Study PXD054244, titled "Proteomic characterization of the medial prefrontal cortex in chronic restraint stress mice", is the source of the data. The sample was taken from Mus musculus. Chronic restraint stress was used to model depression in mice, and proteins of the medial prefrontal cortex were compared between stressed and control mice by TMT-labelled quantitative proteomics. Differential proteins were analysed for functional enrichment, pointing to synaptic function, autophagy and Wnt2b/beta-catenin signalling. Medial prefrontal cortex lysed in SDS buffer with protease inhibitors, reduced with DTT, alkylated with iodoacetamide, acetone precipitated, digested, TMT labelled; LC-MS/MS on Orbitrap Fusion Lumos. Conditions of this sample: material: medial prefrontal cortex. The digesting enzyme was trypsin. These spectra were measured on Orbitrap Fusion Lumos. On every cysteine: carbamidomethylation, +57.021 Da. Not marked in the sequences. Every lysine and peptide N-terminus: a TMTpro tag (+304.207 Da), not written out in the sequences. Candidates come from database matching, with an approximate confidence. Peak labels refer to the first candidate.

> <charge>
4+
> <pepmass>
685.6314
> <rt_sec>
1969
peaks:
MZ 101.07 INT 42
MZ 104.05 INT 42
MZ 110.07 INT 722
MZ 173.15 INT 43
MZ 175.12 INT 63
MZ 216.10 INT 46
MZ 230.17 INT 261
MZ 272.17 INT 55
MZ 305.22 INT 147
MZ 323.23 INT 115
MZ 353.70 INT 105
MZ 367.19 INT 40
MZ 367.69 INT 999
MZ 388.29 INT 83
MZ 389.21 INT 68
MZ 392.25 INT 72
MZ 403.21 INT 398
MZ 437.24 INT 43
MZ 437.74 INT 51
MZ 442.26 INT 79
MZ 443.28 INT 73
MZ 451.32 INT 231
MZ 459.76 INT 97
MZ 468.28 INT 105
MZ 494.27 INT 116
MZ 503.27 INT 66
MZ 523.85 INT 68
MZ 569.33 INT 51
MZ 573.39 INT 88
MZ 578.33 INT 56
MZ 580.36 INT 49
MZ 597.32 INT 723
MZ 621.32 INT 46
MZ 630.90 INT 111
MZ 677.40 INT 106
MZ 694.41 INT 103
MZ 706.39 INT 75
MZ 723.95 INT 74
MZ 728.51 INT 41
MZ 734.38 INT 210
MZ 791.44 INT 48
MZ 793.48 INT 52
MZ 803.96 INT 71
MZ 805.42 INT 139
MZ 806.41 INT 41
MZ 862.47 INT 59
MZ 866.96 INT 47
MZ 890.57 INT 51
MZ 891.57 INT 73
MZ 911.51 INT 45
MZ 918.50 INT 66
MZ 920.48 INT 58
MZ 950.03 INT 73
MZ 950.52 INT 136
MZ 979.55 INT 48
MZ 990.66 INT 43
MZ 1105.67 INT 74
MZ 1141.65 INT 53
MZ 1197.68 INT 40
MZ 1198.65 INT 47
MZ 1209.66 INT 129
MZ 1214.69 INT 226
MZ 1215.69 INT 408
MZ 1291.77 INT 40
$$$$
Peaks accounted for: 451.32 [y1+ +K] | 523.85 [y3++ +YK] | 630.90 [y5++ +DV] | 723.95 [y7++ +SV] | 803.96 [y8++ +C] | 911.51 [y10++ +SQ] | 468.28 [b1+ +Y] | 597.32 [b2+ +E] | 734.38 [b3+ +H] | 367.69 [b3++] | 805.42 [b4+ +A] | 403.21 [b4++] | 918.50 [b5+ +L] | 459.76 [b5++] | 503.27 [b6++ +S] | 494.27 [b6-H2O++] | 569.33 [a2+] | 706.39 [a3+] | 216.10 [int. SQ] | 101.07 [Imm-Q] | 110.07 [Imm-H] | 305.22 [intact tag]
Suggested sequence: YEHALSQCSVDVYKK, confident
Molecular formula: C104[13C]21H198N24[15N]6O35S; Precursor error: +3.0 ppm; Explained intensity: 57%; Bond coverage: 11 of 14; Observed mass: 2738.496 Da